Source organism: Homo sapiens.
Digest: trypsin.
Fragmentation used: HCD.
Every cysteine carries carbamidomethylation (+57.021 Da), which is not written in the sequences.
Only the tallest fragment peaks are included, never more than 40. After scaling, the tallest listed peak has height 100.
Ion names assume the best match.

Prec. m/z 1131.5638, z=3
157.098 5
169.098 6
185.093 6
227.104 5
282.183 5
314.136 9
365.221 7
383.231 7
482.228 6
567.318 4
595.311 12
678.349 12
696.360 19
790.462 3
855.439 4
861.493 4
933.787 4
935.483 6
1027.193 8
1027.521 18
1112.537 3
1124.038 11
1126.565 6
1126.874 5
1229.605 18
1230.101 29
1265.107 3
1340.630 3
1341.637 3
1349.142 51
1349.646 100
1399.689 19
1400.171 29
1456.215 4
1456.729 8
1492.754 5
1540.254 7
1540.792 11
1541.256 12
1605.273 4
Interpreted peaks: 157.098 is a2, 169.098 is int(PA), 185.093 is b2, 227.104 is int(PE), 282.183 is int(PAL), 314.136 is b3, 365.221 is int(PGPL), 383.231 is int(PALT), 482.228 is b5, 567.318 is a6, 595.311 is b6, 678.349 is b7-H2O, 696.360 is b7, 790.462 is y8, 861.493 is y9, 935.483 is b10, 1229.605 is y27 2+, 1230.101 is y27 2+ 13C, 1265.107 is y28 2+, 1340.630 is y30-NH3 2+, 1341.637 is b30-H2O 2+, 1349.142 is y30 2+, 1349.646 is y30 2+ 13C, 1399.689 is y31 2+, 1456.215 is y32 2+, 1456.729 is y15-NH3, 1540.254 is y34 2+
Best candidate: SPEPALTPAAPSGGNGSGSGAREEAPGEAPPGPLPGR
Confidence: good, 90%
Monoisotopic mass: 3391.6393 Da
Matched intensity: 75%
Bonds covered: 9 of 36
From protein: PH domain leucine-rich repeat-containing protein phosphatase 1 (PHLPP1, O60346)
Residues: 50-86
Measured neutral mass: 3391.670 Da